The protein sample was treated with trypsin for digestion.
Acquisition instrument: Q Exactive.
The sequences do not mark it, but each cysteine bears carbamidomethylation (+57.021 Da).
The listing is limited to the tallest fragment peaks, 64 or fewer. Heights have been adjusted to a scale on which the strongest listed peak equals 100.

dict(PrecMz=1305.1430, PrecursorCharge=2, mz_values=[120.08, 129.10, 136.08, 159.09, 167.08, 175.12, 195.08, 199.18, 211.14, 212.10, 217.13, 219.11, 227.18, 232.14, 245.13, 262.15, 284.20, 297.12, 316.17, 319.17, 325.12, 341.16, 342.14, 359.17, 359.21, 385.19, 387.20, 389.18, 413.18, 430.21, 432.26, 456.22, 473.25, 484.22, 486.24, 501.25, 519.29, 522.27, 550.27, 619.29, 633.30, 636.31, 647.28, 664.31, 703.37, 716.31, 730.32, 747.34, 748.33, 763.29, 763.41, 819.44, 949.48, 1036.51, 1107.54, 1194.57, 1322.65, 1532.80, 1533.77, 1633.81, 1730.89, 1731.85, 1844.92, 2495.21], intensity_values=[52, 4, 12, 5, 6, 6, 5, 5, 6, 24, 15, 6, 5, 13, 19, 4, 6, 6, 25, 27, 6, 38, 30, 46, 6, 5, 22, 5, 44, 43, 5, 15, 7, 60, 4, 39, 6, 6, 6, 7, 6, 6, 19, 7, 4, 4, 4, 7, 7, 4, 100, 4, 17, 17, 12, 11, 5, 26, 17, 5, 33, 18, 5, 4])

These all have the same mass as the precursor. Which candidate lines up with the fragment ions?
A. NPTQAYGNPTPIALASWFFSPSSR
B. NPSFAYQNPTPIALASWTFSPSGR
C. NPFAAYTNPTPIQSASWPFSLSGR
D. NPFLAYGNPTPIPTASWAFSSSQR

C, that is, NPFAAYTNPTPIQSASWPFSLSGR.

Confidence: confident
Peak annotations: 175.12 (y1), 232.14 (y2), 319.17 (y3), 432.26 (y4), 519.29 (y5), 763.41 (y7), 949.48 (y8), 1036.51 (y9), 1107.54 (y10), 1194.57 (y11), 1322.65 (y12), 1532.80 (y14), 1633.81 (y15), 1730.89 (y16), 1844.92 (y17), 2495.21 (y23), 212.10 (b2), 359.17 (b3), 430.21 (b4), 501.25 (b5), 664.31 (b6), 195.08 (b2-NH3), 341.16 (b3-H2O), 342.14 (b3-NH3), 413.18 (b4-NH3), 484.22 (b5-NH3), 647.28 (b6-NH3), 747.34 (b7-H2O), 748.33 (b7-NH3), 473.25 (a5), 636.31 (a6), 211.14 (int PI), 217.13 (int PF-CO), 219.11 (int FA), 245.13 (int PF), 316.17 (int PFA), 387.20 (int PFAA), 550.27 (int PFAAY), 120.08 (immonium F), 136.08 (immonium Y), 159.09 (immonium W)